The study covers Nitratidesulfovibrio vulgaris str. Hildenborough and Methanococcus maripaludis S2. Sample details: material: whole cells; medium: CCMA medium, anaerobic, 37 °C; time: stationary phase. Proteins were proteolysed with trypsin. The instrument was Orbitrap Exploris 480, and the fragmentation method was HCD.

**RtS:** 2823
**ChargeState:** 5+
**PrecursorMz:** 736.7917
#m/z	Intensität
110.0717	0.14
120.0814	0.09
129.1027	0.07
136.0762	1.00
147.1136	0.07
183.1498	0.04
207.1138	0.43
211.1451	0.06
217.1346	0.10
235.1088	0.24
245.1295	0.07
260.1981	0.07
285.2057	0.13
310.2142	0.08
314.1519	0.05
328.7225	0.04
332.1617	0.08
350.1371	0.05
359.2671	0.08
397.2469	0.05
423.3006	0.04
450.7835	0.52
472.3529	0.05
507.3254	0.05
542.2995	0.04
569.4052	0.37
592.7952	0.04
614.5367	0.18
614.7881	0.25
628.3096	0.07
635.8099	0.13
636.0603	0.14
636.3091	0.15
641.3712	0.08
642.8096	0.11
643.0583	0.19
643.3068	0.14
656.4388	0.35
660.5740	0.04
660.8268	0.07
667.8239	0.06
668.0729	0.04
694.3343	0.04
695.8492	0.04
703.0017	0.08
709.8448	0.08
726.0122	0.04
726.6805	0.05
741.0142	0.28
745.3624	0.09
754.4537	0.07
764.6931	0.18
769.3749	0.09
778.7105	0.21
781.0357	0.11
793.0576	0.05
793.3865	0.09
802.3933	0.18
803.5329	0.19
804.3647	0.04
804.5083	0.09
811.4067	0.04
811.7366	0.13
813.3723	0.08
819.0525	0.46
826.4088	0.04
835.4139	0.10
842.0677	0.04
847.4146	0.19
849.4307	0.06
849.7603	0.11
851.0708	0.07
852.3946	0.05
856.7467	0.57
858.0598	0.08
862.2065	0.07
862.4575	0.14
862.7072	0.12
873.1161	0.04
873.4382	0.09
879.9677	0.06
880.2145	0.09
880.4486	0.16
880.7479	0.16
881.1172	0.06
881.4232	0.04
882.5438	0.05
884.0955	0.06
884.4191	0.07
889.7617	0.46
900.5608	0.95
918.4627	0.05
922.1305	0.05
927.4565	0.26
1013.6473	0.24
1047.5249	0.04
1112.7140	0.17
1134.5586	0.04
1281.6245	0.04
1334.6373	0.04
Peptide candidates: {"YADEIDRSALFHAMKEYYHNIVLPFSPIVLK": 0.99}
Elemental formula: C173H259N41O46S
Calculated monoisotopic mass: 3678.8909 Da
Mass error: +8.5 ppm
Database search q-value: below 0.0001
Protein: Rubredoxin-oxygen oxidoreductase (roO, Q726B7)
Protein's organism: Nitratidesulfovibrio vulgaris
Neutral mass: 3678.922 Da
Peak annotations: 110.0717 (imm. H), 120.0814 (imm. F), 129.1027 (y1-H2O), 136.0762 (imm. Y), 147.1136 (y1), 183.1498 (int LP-CO), 207.1138 (a2), 211.1451 (int LP), 217.1346 (int PF-CO), 235.1088 (b2), 245.1295 (int PF), 260.1981 (y2), 285.2057 (y5^2+), 310.2142 (int VLP), 314.1519 (int PFS-H2O), 328.7225 (y6^2+), 332.1617 (int PFS), 350.1371 (b3), 359.2671 (y3), 397.2469 (int SPIV), 423.3006 (int IVLP), 450.7835 (y8^2+), 472.3529 (y4), 507.3254 (y9^2+), 542.2995 (int PFSPI), 569.4052 (y5), 641.3712 (int PFSPIV), 656.4388 (y6), 709.8448 (b12^2+), 745.3624 (b13^2+), 781.0357 (b19^3+), 819.0525 (b20^3+), 856.7467 (b21^3+), 882.5438 (y8-H2O), 889.7617 (b22^3+), 900.5608 (y8), 927.4565 (b23^3+), 1013.6473 (y9), 1112.7140 (y10), 1134.5586 (b10), 1281.6245 (b11)